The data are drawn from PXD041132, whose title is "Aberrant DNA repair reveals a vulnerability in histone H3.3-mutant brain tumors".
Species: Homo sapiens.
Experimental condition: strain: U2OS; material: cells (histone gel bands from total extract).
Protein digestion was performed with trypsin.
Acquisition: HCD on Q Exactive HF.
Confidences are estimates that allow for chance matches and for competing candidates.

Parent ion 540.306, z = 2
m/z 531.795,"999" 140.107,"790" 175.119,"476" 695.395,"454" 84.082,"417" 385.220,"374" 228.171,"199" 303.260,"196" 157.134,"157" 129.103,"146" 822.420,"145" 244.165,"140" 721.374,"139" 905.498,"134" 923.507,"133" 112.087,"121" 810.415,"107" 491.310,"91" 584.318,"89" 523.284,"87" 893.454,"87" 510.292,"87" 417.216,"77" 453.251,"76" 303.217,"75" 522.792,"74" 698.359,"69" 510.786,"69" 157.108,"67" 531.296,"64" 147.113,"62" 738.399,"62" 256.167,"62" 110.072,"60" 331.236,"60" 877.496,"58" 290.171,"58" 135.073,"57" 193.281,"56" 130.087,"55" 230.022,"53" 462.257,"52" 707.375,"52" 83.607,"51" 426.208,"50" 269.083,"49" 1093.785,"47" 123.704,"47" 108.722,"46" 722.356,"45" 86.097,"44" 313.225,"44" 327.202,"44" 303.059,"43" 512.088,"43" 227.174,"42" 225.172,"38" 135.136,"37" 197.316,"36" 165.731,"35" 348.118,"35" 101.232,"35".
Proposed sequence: RIDAQHK[Propionyl]R
Estimated probability: 0.90
Competing matches: n/a
Modifications: propionylation on K7
Monoisotopic mass: 1078.5996 Da
Explained intensity: 43%
Backbone bonds with an ion: 5 of 7
From protein: Propionyl-CoA carboxylase beta chain, mitochondrial (PCCB, P05166)
Protein positions: 54-61
Protein's organism: Homo sapiens
Peak assignments: 86.097 immonium L/I, 110.072 immonium H, 112.087 immonium R-17, 157.108 y1-18, 175.119 y1, 385.220 b3, 453.251 b7^2, 462.257 y7^2, 531.795 prec-17^2, 584.318 b5, 695.395 y5, 721.374 b6, 877.496 a7, 905.498 b7, 923.507 y7